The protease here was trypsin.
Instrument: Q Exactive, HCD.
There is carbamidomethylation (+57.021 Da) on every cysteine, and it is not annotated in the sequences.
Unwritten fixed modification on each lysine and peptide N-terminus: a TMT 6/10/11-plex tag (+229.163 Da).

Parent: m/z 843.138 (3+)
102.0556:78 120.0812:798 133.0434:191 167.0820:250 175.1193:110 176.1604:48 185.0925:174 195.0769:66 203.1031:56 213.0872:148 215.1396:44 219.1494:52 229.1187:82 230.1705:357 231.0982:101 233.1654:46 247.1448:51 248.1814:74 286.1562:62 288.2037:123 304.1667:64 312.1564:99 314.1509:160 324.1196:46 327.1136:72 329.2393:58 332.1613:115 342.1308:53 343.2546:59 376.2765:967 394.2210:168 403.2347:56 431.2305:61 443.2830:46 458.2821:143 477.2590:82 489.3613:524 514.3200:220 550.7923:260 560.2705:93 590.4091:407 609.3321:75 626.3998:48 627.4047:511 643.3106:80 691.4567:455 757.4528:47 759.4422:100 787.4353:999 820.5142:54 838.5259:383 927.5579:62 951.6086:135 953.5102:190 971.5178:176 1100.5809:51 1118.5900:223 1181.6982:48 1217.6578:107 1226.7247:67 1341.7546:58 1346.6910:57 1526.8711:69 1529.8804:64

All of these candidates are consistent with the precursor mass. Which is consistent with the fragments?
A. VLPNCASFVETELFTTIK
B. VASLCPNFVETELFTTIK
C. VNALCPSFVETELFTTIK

Answer: C (VNALCPSFVETELFTTIK).

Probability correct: 99%
Peak annotations: 102.0556 is Imm-E; 120.0812 is Imm-F; 133.0434 is Imm-C(cam); 167.0820 is PS-H2O internal; 185.0925 is PS internal; 203.1031 is TT internal; 213.0872 is ET-H2O internal; 215.1396 is TI internal; 219.1494 is FV-CO internal; 229.1187 is VE internal; 230.1705 is tag ion; 231.0982 is ET internal; 247.1448 is FV internal; 314.1509 is PSF-H2O internal; 329.2393 is b(1); 332.1613 is PSF internal; 376.2765 is y(1); 431.2305 is PSFV internal; 443.2830 is b(2); 489.3613 is y(2); 514.3200 is b(3); 560.2705 is PSFVE internal; 590.4091 is y(3); 627.4047 is b(4); 691.4567 is y(4); 759.4422 is a(5); 787.4353 is b(5); 820.5142 is y(5)-H2O; 838.5259 is y(5); 951.6086 is y(6); 953.5102 is b(7)-H2O; 971.5178 is b(7); 1100.5809 is b(8)-H2O; 1118.5900 is b(8); 1181.6982 is y(8); 1217.6578 is b(9); 1346.6910 is b(10)